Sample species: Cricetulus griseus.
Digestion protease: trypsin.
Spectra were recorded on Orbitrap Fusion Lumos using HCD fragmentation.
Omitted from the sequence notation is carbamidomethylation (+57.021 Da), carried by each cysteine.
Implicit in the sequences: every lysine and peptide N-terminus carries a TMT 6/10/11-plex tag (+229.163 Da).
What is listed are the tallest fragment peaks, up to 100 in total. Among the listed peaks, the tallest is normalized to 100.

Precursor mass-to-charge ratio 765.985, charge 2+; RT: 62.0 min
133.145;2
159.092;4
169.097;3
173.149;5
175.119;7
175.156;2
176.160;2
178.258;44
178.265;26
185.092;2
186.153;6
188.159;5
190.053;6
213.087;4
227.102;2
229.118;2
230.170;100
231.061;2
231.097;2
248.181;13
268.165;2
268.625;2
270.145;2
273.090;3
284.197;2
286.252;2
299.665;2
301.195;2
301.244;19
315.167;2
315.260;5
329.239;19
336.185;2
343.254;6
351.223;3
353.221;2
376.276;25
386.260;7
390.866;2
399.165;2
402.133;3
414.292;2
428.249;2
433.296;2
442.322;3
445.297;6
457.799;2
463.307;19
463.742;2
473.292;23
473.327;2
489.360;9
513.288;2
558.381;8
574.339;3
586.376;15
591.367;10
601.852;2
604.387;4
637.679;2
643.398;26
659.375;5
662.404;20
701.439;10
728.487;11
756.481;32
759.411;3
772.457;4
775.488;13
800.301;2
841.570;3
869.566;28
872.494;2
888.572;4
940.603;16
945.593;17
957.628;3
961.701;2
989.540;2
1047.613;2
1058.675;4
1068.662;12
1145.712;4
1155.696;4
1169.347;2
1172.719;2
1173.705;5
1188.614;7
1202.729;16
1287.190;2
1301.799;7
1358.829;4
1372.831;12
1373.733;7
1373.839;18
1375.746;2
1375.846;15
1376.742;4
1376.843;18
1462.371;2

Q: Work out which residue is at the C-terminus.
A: The residue is lysine (K).

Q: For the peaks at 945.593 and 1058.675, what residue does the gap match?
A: gap=113.082; residue=leucine or isoleucine (L/I); residue mass=113.084

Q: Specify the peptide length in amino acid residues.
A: It has 11 residues.

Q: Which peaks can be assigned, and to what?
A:
* 376.276 = y1
* 463.307 = y2
* 591.367 = y3
* 662.404 = y4
* 775.488 = y5
* 888.572 = y6
* 945.593 = y7
* 1058.675 = y8
* 1145.712 = y9
* 1202.729 = y10
* 329.239 = b1
* 386.260 = b2
* 473.292 = b3
* 586.376 = b4
* 643.398 = b5
* 756.481 = b6
* 869.566 = b7
* 940.603 = b8
* 1068.662 = b9
* 1155.696 = b10
* 574.339 = y3-NH3
* 301.244 = a1
* 445.297 = a3
* 558.381 = a4
* 728.487 = a6
* 841.570 = a7
* 284.197 = int(LGL)
* 315.167 = int(GSLG)
* 230.170 = cleaved tag

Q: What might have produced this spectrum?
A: VGSLGLLAQSK
How sure: high

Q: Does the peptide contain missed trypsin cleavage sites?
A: There are none.

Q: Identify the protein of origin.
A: Golgin subfamily A member 3 isoform X1 (Golga3, A0A9J7GW86), residues 237 to 247 (other genes whose proteins hold it: 1).

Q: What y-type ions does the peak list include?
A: y1, y2, y3, y4, y5, y6, y7, y8, y9 and y10.

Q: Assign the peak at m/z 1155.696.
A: The peak at m/z 1155.696 comes from b10, that is, the first 10 residues (VGSLGLLAQS), charge 1+.